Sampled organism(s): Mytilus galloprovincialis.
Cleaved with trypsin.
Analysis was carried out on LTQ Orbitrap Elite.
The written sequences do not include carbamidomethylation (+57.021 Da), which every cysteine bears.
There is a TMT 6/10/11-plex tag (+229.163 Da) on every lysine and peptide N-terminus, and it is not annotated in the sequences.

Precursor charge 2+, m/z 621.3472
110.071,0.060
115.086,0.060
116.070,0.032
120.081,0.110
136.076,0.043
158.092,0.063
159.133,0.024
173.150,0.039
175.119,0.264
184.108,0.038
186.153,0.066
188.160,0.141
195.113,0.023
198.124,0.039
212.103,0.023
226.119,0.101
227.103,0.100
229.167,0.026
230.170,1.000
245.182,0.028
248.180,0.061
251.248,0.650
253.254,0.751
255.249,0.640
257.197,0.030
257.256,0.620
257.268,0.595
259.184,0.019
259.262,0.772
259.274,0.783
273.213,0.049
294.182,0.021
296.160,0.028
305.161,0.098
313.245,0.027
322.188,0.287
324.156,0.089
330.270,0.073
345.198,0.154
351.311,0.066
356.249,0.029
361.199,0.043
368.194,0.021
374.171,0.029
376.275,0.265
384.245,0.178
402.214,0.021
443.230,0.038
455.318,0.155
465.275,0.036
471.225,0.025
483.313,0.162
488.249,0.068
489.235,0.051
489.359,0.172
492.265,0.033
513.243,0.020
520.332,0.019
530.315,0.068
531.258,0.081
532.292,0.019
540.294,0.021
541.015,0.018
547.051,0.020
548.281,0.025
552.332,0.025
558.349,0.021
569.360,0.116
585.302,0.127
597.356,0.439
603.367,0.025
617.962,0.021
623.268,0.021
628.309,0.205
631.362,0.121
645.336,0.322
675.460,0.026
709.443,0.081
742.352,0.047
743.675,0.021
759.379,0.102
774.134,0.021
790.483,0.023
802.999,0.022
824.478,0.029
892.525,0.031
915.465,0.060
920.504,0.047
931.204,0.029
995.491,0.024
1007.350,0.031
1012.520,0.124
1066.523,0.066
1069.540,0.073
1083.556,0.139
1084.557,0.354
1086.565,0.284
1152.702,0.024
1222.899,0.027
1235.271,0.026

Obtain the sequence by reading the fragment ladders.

With m/z 621.3472 and charge 2+, the precursor has a neutral mass of 1240.680 Da.

y ions: C-terminus first, starting mass water plus a proton (19.018):
y1 175.119: +156.101 = R
y2 322.188: +147.069 = F
y4 548.281: +226.093 = perhaps E + P (order unknown)
y5 645.336: +97.055 = P
y6 759.379: +114.043 = N
y? 915.465: +156.086 = perhaps R, or G + V (order unknown)
Delta mass, final y ion to intact peptide (MH+): 326.22 = P with the terminal +229.16

The b ions, taken from the N-terminus, build up from a proton (1.007):
b2 384.245: +383.238 = perhaps G + P, after taking off the terminal +229.16 (order unknown)
b3 483.313: +99.068 = V
b4 597.356: +114.043 = N
b? 920.504: +323.148 = perhaps H + W (order unknown)
Spacing between the final b ion and MH+ minus water: 303.17 = perhaps F + R (order unknown)

Between the cleavages of b 384.245 and y 915.465, by the precursor mass: 57.02 = G

Partial sequence: PGVNP<226.093>FR.

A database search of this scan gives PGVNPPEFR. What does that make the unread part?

Gap 226.093 -> PE (226.095)
The peptide's calculated mass is 1240.677 Da.

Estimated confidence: firm, 99%
What each peak is:
175.12 y1
322.19 y2
548.28 y4
645.34 y5
759.38 y6
915.47 y8
384.25 b2
483.31 b3
597.36 b4
920.50 b7
158.09 y1-NH3
305.16 y2-NH3
531.26 y4-NH3
628.31 y5-NH3
742.35 y6-NH3
356.25 a2
455.32 a3
569.36 a4
324.16 int PPE
368.19 int GVNP
374.17 int PEF
471.23 int PPEF
120.08 imm(F)
230.17 whole tag